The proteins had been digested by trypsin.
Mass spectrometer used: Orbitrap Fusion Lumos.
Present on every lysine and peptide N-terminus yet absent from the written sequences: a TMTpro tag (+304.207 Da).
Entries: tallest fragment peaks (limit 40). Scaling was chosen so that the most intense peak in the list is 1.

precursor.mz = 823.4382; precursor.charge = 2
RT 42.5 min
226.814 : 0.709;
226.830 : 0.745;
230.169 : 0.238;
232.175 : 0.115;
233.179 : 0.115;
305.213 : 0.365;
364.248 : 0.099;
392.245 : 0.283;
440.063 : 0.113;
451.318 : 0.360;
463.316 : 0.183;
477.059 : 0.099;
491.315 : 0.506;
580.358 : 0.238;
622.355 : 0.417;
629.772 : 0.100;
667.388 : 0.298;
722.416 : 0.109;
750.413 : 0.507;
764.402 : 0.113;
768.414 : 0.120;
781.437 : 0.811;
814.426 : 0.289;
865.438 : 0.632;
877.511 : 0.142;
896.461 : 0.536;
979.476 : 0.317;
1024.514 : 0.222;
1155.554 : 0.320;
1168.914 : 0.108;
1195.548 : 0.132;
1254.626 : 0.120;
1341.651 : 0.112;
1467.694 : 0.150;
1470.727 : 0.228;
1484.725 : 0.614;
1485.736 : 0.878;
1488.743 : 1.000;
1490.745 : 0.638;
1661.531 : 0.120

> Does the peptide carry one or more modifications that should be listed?
Yes, it carries deamidation on N5.

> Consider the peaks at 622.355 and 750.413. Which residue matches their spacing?
The match is glutamine (Q): gap 128.058, residue mass 128.059.

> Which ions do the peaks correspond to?
305.213 whole tag
364.248 a1
392.245 b1
451.318 y1
463.316 a2
491.315 b2
580.358 y2
622.355 b3
667.388 y3
722.416 a4
750.413 b4
764.402 y4-NH3
781.437 y4
814.426 parent-H2O 2+
865.438 b5
896.461 y5
979.476 b6
1024.514 y6
1155.554 y7
1195.548 b8
1254.626 y8

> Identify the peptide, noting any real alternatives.
SVMQN[Deamidated]NSEK
Match confidence: 99%
Next best: none found

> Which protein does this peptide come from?
NADH-quinone oxidoreductase subunit I (nuoI, Q6MIR9), residues 2 to 10.

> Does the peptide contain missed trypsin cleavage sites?
Count: 0.

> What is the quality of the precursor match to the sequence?
The calculated m/z equals 823.4392; accordingly, the error equals -1.2 ppm.

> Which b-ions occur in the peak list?
b1, b2, b3, b4, b5, b6 and b8.